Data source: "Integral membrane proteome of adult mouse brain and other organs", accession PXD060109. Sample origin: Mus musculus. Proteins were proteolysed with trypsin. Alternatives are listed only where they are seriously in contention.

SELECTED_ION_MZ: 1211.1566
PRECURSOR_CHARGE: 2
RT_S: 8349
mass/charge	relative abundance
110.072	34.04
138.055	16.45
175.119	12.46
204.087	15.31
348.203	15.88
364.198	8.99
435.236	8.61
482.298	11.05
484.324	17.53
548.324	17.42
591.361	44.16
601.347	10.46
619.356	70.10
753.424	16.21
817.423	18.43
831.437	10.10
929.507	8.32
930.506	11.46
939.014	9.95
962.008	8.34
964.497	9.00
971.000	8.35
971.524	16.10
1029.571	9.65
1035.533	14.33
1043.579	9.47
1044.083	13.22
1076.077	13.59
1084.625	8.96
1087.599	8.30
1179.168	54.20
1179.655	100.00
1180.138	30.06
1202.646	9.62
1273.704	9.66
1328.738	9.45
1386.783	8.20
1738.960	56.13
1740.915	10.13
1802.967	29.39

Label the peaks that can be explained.
175.119 → y_1 +R
435.236 → y_3 +LM(+15.99)
548.324 → y_4 +I
817.423 → y_7 +PGD
964.497 → y_8 +F
1035.533 → y_9 +A
1802.967 → y_16
482.298 → b_5
619.356 → b_6 +H
831.437 → b_8 +PD
930.506 → b_9 +V
1029.571 → b_10 +V
1273.704 → b_12 +ML
1386.783 → b_13 +I
484.324 → y_4-CH4SO
753.424 → y_7-CH4SO
1328.738 → y_12-CH4SO
1738.960 → y_16-CH4SO
962.008 → y_17-NH3 2+
601.347 → b_6-H2O
591.361 → a_6
1202.646 → precursor-NH3 2+
348.203 → PIH internal
110.072 → imm(H)

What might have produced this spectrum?
LASPIHPDVVMLIAFPGDILM(+15.99)R
Probability correct: 0.99

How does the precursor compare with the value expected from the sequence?
Taking 1211.1553 as the calculated m/z, the error equals +1.1 ppm.

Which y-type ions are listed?
y1, y3, y4, y7, y8, y9 and y16.

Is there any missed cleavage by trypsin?
No missed sites.